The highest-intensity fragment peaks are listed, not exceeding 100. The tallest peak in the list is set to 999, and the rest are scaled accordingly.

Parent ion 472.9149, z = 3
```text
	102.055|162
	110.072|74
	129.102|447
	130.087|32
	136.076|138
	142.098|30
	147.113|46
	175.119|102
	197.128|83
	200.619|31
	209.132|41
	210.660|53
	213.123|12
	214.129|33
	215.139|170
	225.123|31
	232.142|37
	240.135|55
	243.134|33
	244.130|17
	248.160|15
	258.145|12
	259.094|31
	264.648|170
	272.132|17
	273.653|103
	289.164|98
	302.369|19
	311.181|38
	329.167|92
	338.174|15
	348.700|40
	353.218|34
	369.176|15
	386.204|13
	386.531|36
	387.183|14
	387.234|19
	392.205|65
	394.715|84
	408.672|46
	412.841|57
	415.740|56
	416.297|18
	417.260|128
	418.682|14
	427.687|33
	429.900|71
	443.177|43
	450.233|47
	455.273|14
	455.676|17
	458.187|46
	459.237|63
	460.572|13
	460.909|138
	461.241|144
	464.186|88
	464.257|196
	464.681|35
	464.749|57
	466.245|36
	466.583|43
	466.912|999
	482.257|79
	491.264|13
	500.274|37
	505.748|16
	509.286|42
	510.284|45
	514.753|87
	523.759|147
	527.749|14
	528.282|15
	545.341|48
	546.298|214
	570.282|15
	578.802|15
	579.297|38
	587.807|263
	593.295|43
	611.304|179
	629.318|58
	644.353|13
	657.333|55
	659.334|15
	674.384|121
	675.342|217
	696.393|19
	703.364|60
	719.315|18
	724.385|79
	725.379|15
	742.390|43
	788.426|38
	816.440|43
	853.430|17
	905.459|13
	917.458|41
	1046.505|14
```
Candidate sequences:
- ELKEEIEEKNR, 0.99
Monoisotopic mass: 1415.7256 Da
Error: -1.9 ppm
Matched intensity: 61%
Bonds covered: 10 of 10
Protein match: Rho-associated protein kinase 1 (ROCK1, Q13464)
Position in protein: 862-872
Protein's organism: Homo sapiens
Precursor neutral mass: 1415.723 Da
Labelled peaks:
| m/z | ion |
|---|---|
| 102.055 | a1 |
| 175.119 | y1 |
| 200.619 | y3-NH3²⁺ |
| 209.132 | y3²⁺ |
| 215.139 | a2 |
| 225.123 | b2-H2O |
| 240.135 | internal-KE-H2O |
| 243.134 | b2 |
| 258.145 | internal-KE |
| 259.094 | internal-EE |
| 264.648 | y4-H2O²⁺ |
| 272.132 | y2-NH3 |
| 273.653 | y4²⁺ |
| 289.164 | y2 |
| 329.167 | y5-H2O²⁺ |
| 338.174 | y5²⁺ |
| 353.218 | b3-H2O |
| 386.204 | y6-NH3²⁺ |
| 392.205 | y9³⁺ |
| 394.715 | y6²⁺ |
| 417.260 | y3 |
| 429.900 | y10³⁺ |
| 450.233 | y7-H2O²⁺ |
| 459.237 | y7²⁺ |
| 466.912 | precursor-H2O³⁺ |
| 482.257 | b4-H2O |
| 500.274 | b4 |
| 514.753 | y8-H2O²⁺ |
| 523.759 | y8²⁺ |
| 528.282 | y4-H2O |
| 546.298 | y4 |
| 578.802 | y9-H2O²⁺ |
| 579.297 | y9-NH3²⁺ |
| 587.807 | y9²⁺ |
| 611.304 | b5-H2O |
| 629.318 | b5 |
| 644.353 | y10²⁺ |
| 657.333 | y5-H2O |
| 675.342 | y5 |
| 724.385 | b6-H2O |
| 725.379 | b6-NH3 |
| 742.390 | b6 |
| 788.426 | y6 |
| 853.430 | b7-H2O |
| 917.458 | y7 |
| 1046.505 | y8 |

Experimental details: Sample from Homo sapiens. Proteolysis: trypsin. The method of fragmentation was HCD.